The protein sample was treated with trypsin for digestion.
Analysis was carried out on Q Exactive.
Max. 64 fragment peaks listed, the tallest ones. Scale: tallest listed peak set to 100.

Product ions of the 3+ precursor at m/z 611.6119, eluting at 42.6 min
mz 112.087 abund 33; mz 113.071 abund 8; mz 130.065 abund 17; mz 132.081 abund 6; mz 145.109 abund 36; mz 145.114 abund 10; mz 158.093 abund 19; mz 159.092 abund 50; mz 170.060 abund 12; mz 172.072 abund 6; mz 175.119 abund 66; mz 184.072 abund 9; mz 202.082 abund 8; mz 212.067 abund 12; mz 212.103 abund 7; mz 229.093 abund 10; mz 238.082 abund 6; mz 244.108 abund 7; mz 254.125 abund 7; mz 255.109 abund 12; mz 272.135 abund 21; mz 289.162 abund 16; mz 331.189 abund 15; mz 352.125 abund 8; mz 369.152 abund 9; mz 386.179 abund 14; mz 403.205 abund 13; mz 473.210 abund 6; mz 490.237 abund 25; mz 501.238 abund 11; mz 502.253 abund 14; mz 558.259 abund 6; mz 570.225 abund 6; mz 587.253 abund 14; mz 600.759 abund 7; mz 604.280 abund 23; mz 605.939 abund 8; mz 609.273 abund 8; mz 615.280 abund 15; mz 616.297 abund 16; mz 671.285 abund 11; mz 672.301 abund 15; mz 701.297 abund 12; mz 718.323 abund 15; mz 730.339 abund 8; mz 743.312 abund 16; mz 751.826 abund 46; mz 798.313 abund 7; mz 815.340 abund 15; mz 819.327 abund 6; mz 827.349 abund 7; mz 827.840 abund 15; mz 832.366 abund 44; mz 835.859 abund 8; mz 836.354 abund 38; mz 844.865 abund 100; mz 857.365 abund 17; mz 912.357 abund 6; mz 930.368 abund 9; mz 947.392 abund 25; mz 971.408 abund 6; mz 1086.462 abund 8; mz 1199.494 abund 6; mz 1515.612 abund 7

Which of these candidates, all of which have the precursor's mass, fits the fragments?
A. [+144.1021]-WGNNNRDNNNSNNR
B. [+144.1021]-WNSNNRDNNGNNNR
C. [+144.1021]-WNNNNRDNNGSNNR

A ([+144.1021]-WGNNNRDNNNSNNR). Matched ions (b and y): 18 for A, 5 for B and 7 for C.

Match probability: 99%
Identified fragments: [(175.119, "y1+"), (289.162, "y2+"), (403.205, "y3+"), (490.237, "y4+"), (604.280, "y5+"), (718.323, "y6+"), (832.366, "y7+"), (947.392, "y8+"), (609.273, "y10++"), (751.826, "y13++"), (331.189, "b1+"), (502.253, "b3+"), (616.297, "b4+"), (730.339, "b5+"), (501.238, "b7++"), (558.259, "b8++"), (615.280, "b9++"), (672.301, "b10++"), (158.093, "y1-NH3+"), (272.135, "y2-NH3+"), (386.179, "y3-NH3+"), (473.210, "y4-NH3+"), (587.253, "y5-NH3+"), (701.297, "y6-NH3+"), (815.340, "y7-NH3+"), (930.368, "y8-NH3+"), (1086.462, "y9-NH3+"), (600.759, "y10-NH3++"), (743.312, "y13-NH3++"), (605.939, "p-NH3+++"), (172.072, "internal-GN"), (184.072, "internal-NS-H2O"), (202.082, "internal-NS"), (229.093, "internal-NN"), (112.087, "immonium R-NH3"), (159.092, "immonium W"), (145.109, "whole tag")]